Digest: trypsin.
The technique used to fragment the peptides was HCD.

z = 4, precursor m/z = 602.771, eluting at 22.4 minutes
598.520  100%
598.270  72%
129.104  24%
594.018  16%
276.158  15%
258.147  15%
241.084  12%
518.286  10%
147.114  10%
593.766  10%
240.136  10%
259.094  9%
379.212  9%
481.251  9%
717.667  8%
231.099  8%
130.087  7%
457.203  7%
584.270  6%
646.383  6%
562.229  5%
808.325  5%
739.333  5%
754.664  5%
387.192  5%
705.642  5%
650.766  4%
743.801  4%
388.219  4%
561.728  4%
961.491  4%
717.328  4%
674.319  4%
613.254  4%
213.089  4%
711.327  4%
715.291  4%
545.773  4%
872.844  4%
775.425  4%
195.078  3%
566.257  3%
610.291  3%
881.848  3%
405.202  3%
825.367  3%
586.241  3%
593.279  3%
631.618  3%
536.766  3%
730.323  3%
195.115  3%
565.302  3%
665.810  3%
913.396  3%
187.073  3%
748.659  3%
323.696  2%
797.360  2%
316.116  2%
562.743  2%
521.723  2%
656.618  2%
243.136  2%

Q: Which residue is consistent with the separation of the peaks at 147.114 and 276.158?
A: The separation is 129.044, consistent with glutamate (E) at residue mass 129.043.

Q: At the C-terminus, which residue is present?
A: Lysine, symbol K.

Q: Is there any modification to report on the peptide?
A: No, there is none to report.

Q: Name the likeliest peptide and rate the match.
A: EEEKDKGDEEEEGEEKLEEK
Confidence: near certain, 99%

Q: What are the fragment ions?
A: y1-18 129.104; y1-17 130.087; y1 147.114; internal EG 187.073; a2 231.099; b2-18 241.084; internal LE 243.136; y2-18 258.147; b2 259.094; y2 276.158; internal EEG 316.116; y5^2+ 323.696; y6-18^2+ 379.212; y3-18 387.192; y6^2+ 388.219; y3 405.202; b8-18^2+ 457.203; y8^2+ 481.251; y4 518.286; b9-18^2+ 521.723; y9-18^2+ 536.766; y9^2+ 545.773; b10-18^2+ 586.241; y15^3+ 593.279; prec-18^4+ 598.270; prec-17^4+ 598.520; y10^2+ 610.291; b5-18 613.254; y16^3+ 631.618; y5 646.383; b11-18^2+ 650.766; y11-18^2+ 665.810; y17^3+ 674.319; b12-18^2+ 715.291; y18^3+ 717.328; y18^3+ isotope 717.667; y12-18^2+ 730.323; y12^2+ 739.333; b13-18^2+ 743.801; b19^3+ 754.664; y6 775.425; b14-18^2+ 808.325; y14^2+ 825.367; b15-18^2+ 872.844; b15^2+ 881.848; b8-18 913.396; y8 961.491

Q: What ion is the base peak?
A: The peak at m/z 598.520 is the ion prec-17^4+, which here means the whole peptide after loss of ammonia.

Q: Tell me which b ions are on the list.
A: b2, b15 and b19.

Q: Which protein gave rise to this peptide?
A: Calnexin (CANX, P27824), residues 532 to 551.

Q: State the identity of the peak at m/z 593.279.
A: m/z 593.279 is identified as y15^3+, representing the last 15 residues (KGDEEEEGEEKLEEK), charge 3+.